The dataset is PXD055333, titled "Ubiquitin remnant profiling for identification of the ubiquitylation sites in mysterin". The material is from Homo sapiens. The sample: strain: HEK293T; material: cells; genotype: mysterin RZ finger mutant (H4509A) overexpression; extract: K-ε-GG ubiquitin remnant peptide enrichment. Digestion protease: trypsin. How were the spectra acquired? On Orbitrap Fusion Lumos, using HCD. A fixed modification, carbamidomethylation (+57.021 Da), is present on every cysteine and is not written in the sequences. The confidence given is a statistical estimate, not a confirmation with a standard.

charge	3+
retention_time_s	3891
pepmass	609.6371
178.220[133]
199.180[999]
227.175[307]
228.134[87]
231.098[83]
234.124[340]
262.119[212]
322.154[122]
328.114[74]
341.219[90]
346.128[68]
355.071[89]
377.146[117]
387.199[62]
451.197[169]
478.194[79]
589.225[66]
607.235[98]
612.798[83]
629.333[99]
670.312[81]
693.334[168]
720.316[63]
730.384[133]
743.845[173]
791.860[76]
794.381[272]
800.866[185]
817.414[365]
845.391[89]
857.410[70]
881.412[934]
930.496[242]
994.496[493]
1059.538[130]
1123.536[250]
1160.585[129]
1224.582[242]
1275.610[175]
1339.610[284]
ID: LLNFDTELSTK(gg)EM(ox)R
Confidence in the match: very strong
Modifications: a diglycine remnant of ubiquitin on K11 and oxidation on M13
Formula: C77H127N21O28S
Monoisotopic mass: 1825.8880 Da
Precursor error: +0.8 ppm
Share of listed intensity explained: 91%
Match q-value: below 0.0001
Taxon: Homo sapiens
Observed mass: 1825.889 Da
Residues whose order the peaks leave open: M13-R14
Annotation: 199.18 a(2); 227.18 b(2); 228.13 internal LN; 231.10 internal TE; 234.12 internal NF-CO; 262.12 internal NF; 322.15 y(2); 341.22 b(3); 377.15 internal NFD; 387.20 y(3)-CH4SO; 451.20 y(3); 478.19 internal NFDT; 612.80 y(9)(2+); 629.33 y(4)-CH4SO; 670.31 y(10)(2+); 693.33 y(4); 730.38 y(5)-CH4SO; 743.85 y(11)(2+); 791.86 y(12)-H2O(2+); 794.38 y(5); 800.87 y(12)(2+); 817.41 y(6)-CH4SO; 857.41 y(13)(2+); 881.41 y(6); 930.50 y(7)-CH4SO; 994.50 y(7); 1059.54 y(8)-CH4SO; 1123.54 y(8); 1160.59 y(9)-CH4SO; 1224.58 y(9); 1275.61 y(10)-CH4SO; 1339.61 y(10)